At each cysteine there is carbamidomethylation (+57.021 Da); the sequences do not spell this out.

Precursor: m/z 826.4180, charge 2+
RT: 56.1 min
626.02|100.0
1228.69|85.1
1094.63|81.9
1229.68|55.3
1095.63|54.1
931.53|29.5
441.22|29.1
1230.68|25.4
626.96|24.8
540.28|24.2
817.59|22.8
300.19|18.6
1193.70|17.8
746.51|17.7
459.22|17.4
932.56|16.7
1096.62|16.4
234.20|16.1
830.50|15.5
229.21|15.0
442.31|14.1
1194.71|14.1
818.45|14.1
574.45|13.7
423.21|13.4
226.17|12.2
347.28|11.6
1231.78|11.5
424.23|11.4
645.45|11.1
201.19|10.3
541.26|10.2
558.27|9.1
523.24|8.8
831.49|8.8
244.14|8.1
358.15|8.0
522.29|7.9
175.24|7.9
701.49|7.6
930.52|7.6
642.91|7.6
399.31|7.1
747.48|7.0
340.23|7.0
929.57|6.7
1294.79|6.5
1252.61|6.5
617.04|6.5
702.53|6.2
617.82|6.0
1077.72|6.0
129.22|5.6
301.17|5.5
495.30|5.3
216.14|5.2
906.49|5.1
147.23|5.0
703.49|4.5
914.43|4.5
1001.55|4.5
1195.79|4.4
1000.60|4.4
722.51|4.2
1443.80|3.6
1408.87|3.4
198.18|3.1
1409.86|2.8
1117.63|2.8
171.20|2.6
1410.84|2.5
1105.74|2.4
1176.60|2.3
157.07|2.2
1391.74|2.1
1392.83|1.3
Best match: (+42.01)-SNNTVYNATAGGIISK
Confidence in the match: 85%
Could also be: another sequence or form 15%
Matched intensity: 42%
Cleavages seen: 11 of 15
Neutral mass: 1650.821 Da
Annotation: y11 = 1094.63, y11 iso1 = 1095.63, y10 = 931.53, b4-H2O = 441.22, b5-H2O = 540.28, y12 = 1193.70, y8 = 746.51, b4 = 459.22, y10 iso1 = 932.56, y2 = 234.20, y12 iso1 = 1194.71, y6 = 574.45, b2-H2O = 226.17, y3 = 347.28, y7 = 645.45, b5 = 558.27, b2 = 244.14, b3 = 358.15, y8 iso1 = 747.48, b3-H2O = 340.23, y13 = 1294.79, y1-H2O = 129.22, b8 = 906.49, y1 = 147.23, y14 = 1408.87, y14 iso1 = 1409.86, b11-H2O = 1117.63, y12-NH3 = 1176.60, y14-NH3 = 1391.74, y14-NH3 iso1 = 1392.83

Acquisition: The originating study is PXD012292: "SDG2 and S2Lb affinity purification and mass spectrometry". The material is from Arabidopsis thaliana. The sample: material: seedlings; time: 10 days old. Enzyme: trypsin. Instrument used: Orbitrap Fusion. Fragment masses are of low resolution, good to about 0.5 m/z.